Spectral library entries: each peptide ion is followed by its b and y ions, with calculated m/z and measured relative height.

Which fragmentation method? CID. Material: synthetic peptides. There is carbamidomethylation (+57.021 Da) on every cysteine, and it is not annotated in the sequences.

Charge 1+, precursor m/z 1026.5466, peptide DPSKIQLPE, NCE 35
782.441[100] = b7
911.520[39] = y8
669.357[7] = b6
541.298[6] = b5
814.467[5] = y7
879.493[3] = b8
428.214[2] = b4
727.435[2] = y6

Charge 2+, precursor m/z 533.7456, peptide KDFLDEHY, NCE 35
443.209[100] = b7(2+)
938.389[94] = y7
619.309[92] = b5
448.183[65] = y3
823.362[61] = y6
885.410[30] = b7
748.351[27] = b6
182.081[23] = y1
563.210[22] = y4
319.140[19] = y2
676.294[17] = y5
244.129[14] = b2
391.198[8] = b3
504.282[8] = b4
374.679[5] = b6(2+)
412.185[5] = y6(2+)
310.158[2] = b5(2+)
338.650[2] = y5(2+)

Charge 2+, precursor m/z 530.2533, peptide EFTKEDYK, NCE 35
310.176[100] = y2
750.330[90] = b6
783.388[10] = y6
465.732[6] = y7(2+)
554.246[4] = y4
425.203[3] = y3
682.341[3] = y5
913.394[3] = b7
392.198[2] = y6(2+)
635.304[1] = b5